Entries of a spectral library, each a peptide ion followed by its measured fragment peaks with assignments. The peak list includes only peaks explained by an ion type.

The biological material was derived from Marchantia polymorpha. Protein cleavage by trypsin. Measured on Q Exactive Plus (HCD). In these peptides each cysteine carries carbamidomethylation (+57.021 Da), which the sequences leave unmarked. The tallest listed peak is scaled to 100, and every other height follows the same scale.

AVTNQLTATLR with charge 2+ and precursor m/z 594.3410
* 101.071 11 [immonium Q]
* 143.118 89 [a2]
* 171.112 60 [b2]
* 173.128 13 [int(VT-CO)]
* 175.119 28 [y1]
* 198.087 7 [int(TN-H2O)]
* 201.123 9 [int(VT)]
* 216.098 22 [int(TN)]
* 243.108 10 [int(NQ)]
* 254.149 7 [b3-H2O]
* 272.160 9 [b3]
* 288.202 10 [y2]
* 344.156 21 [int(TNQ)]
* 368.192 7 [b4-H2O]
* 386.203 9 [b4]
* 389.251 16 [y3]
* 392.735 7 [y7-H2O++]
* 497.237 11 [b5-NH3]
* 500.281 12 [y9-H2O++]
* 500.775 9 [y9-NH3++]
* 509.286 7 [y9++]
* 561.335 97 [y5]
* 585.334 7 [p-H2O++]
* 585.826 11 [p-NH3++]
* 674.418 100 [y6]
* 785.443 10 [y7-NH3]
* 802.478 52 [y7]
* 899.493 8 [y8-NH3]
* 916.519 41 [y8]
* 1000.532 14 [y9-NH3]
* 1017.567 77 [y9]
Match probability: 99%

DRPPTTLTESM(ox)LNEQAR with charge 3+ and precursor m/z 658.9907
* 101.071 34 [immonium Q]
* 102.055 24 [immonium E]
* 175.118 82 [y1]
* 246.155 16 [y2]
* 255.107 23 [b2-NH3]
* 272.134 18 [b2]
* 374.213 23 [y3]
* 432.731 19 [b8-H2O++]
* 441.734 17 [b8++]
* 497.249 16 [b9-H2O++]
* 503.256 33 [y4]
* 617.298 94 [y5]
* 640.338 100 [a6]
* 650.317 32 [b6-H2O]
* 668.330 51 [b6]
* 730.385 64 [y6]
* 781.413 47 [b7]
* 877.413 25 [y7]
* 882.458 28 [b8]
* 900.445 25 [y8-CH4SO]
* 964.441 42 [y8]
* 1011.508 45 [b9]
* 1245.574 15 [b11]
Match probability: 99%

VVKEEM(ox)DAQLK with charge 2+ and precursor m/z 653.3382
* 129.102 82 [y1-H2O]
* 130.087 10 [y1-NH3]
* 147.113 17 [y1]
* 171.149 45 [a2]
* 199.145 14 [b2]
* 260.198 12 [y2]
* 327.239 7 [b3]
* 388.257 5 [y3]
* 456.279 8 [b4]
* 459.293 17 [y4]
* 522.274 19 [y9-CH4SO++]
* 545.266 6 [y9-H2O++]
* 545.760 6 [y9-NH3++]
* 554.270 100 [y9++]
* 571.810 8 [y10-CH4SO++]
* 603.806 26 [y10++]
* 621.339 21 [p-CH4SO++]
* 644.333 5 [p-H2O++]
* 721.354 7 [y6]
* 786.398 9 [y7-CH4SO]
* 847.378 7 [b7]
* 850.397 19 [y7]
* 915.445 15 [y8-CH4SO]
* 961.432 9 [y8-H2O]
* 979.432 27 [y8]
* 1043.536 16 [y9-CH4SO]
* 1046.486 6 [b9]
* 1107.533 24 [y9]
Match probability: 99%

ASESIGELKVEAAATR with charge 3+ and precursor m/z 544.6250
* 102.055 39 [immonium E]
* 131.081 42 [a2]
* 141.066 19 [b2-H2O]
* 159.076 44 [b2]
* 175.119 53 [y1]
* 270.108 20 [b3-H2O]
* 300.155 15 [int(IGE)]
* 357.141 18 [b4-H2O]
* 418.242 16 [y4]
* 423.245 20 [y8++]
* 479.786 23 [y9++]
* 572.818 100 [y11++]
* 618.320 59 [y6]
* 629.359 37 [y12++]
* 672.877 78 [y13++]
* 717.387 81 [y7]
* 737.398 39 [y14++]
* 780.915 29 [y15++]
* 845.486 39 [y8]
* 958.574 16 [y9]
* 1144.633 15 [y11]
Match probability: 99%

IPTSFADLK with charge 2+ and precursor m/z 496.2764
* 120.080 13 [immonium F]
* 129.102 41 [y1-H2O]
* 130.086 18 [y1-NH3]
* 147.113 44 [y1]
* 171.112 24 [int(PT-CO)]
* 181.097 6 [int(PT-H2O)]
* 183.148 18 [a2]
* 199.107 25 [int(PT)]
* 211.143 13 [b2]
* 242.186 6 [y2-H2O]
* 260.196 76 [y2]
* 268.129 6 [int(PTS-H2O)]
* 286.139 6 [int(PTS)]
* 334.140 5 [int(FAD)]
* 375.223 26 [y3]
* 381.211 15 [b4-H2O]
* 421.171 6 [int(SFAD)]
* 430.730 5 [y8-H2O++]
* 439.734 100 [y8++]
* 446.260 9 [y4]
* 593.325 13 [y5]
* 619.271 36 [int(PTSFAD)]
* 680.360 45 [y6]
* 732.347 13 [b7]
* 781.407 72 [y7]
* 860.443 5 [y8-H2O]
* 878.460 44 [y8]
Match probability: 99%

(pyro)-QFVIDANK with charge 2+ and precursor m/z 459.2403
* 101.071 2 [immonium Q]
* 120.080 22 [immonium F]
* 129.102 36 [y1-H2O]
* 130.086 6 [y1-NH3]
* 147.112 21 [y1]
* 159.075 3 [int(DA-CO)]
* 185.165 23 [int(VI-CO)]
* 187.071 5 [int(DA)]
* 201.122 3 [int(ID-CO)]
* 213.158 7 [int(VI)]
* 229.117 9 [int(ID)]
* 231.112 39 [a2]
* 244.128 10 [y2-NH3]
* 259.106 10 [b2]
* 261.154 28 [y2]
* 280.655 5 [y5++]
* 300.155 5 [int(IDA)]
* 301.113 5 [int(DAN)]
* 315.165 7 [y3-NH3]
* 328.186 3 [int(VID)]
* 330.181 16 [a3]
* 332.191 34 [y3]
* 358.177 18 [b3]
* 414.196 3 [int(IDAN)]
* 430.192 5 [y4-NH3]
* 447.218 100 [y4]
* 542.293 5 [y5-H2O]
* 560.301 79 [y5]
* 659.367 17 [y6]
Match probability: 99%